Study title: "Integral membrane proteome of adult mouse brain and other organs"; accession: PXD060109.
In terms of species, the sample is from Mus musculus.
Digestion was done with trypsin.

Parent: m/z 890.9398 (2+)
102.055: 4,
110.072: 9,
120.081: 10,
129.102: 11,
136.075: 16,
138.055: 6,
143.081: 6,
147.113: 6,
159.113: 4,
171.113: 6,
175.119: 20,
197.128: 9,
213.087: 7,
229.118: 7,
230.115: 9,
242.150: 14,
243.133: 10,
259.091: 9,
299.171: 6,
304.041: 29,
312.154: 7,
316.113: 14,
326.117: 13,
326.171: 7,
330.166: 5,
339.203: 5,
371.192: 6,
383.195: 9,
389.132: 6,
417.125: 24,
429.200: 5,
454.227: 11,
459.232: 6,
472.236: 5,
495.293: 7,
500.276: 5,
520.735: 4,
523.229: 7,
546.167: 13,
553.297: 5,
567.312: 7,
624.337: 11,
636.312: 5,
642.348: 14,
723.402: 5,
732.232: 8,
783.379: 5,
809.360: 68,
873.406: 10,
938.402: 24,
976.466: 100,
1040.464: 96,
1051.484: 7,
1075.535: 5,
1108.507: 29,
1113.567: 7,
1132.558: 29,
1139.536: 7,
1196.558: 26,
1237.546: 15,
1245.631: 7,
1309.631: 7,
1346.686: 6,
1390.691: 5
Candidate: AAVETLGVPC(+57.02)FLGGM(+15.99)SR, 0.99
Mods: carbamidomethylation on C10 and oxidation on M15
Monoisotopic mass: 1779.8648 Da
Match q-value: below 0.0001
Protein: 2-hydroxyacyl-CoA lyase 2 (Ilvbl, Q8BU33)
Position in protein: 306-322
Peak labels:
imm. E 102.055
imm. F 120.081
b2 143.081
y1 175.119
b3 242.150
VET-H2O internal 312.154
VET internal 330.166
b4 371.192
b5-H2O 454.227
y5-CH4SO 459.232
b5 472.236
y9++ 520.735
y5 523.229
b6-H2O 567.312
b7-H2O 624.337
y6 636.312
b7 642.348
b8-H2O 723.402
y7 783.379
y9-CH4SO 976.466
y9 1040.464
y10-CH4SO 1075.535
y11-CH4SO 1132.558
y10 1139.536
y11 1196.558
y12-CH4SO 1245.631
y12 1309.631
y13-CH4SO 1346.686